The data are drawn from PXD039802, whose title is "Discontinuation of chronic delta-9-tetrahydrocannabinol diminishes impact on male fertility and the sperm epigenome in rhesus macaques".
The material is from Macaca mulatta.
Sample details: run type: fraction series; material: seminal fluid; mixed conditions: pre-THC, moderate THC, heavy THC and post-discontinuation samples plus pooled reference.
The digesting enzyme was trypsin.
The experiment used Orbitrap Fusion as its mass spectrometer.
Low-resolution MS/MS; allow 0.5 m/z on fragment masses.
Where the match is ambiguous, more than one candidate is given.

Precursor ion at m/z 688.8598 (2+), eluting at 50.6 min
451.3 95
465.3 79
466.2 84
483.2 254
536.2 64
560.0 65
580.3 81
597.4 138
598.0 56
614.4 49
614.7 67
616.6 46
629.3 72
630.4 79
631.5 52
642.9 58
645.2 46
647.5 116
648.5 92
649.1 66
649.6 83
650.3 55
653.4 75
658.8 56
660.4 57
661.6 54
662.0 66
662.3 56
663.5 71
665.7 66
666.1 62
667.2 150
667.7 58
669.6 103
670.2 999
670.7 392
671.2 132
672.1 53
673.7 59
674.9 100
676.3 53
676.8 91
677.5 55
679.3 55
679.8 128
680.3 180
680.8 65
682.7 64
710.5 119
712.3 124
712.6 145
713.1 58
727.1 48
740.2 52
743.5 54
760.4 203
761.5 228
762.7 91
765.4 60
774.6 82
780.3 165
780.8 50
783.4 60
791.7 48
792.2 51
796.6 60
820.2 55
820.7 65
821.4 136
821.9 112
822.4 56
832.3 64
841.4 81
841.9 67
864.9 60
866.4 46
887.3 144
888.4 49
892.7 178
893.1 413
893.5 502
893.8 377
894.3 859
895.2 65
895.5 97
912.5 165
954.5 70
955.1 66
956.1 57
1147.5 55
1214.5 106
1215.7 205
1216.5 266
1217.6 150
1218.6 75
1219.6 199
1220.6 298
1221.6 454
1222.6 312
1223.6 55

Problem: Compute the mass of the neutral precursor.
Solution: Applying (m/z − 1.00728) × 2 yields 1375.705 Da.

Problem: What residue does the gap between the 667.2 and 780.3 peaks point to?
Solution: They sit 113.1 apart, and that matches leucine or isoleucine (L/I) (residue mass 113.1).

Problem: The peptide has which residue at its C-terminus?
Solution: R, that is, arginine.

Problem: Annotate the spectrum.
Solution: [(483.2, "y4"), (597.4, "y5"), (710.5, "y6"), (841.4, "y7"), (912.5, "y8"), (536.2, "b2"), (667.2, "b3"), (780.3, "b4"), (894.3, "b5"), (466.2, "y4-NH3"), (580.3, "y5-NH3"), (866.4, "a5"), (679.8, "precursor-H2O++"), (895.2, "b5 iso1")]

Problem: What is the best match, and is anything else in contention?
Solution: (tmtpro)-C(cam)AMLNPPNR - 98%

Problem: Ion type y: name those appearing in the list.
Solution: y4, y5, y6, y7 and y8.

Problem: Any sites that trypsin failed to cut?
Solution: No site was missed.

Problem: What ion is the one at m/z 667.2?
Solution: m/z 667.2 = b3; the first 3 residues (CAM), charge 1+.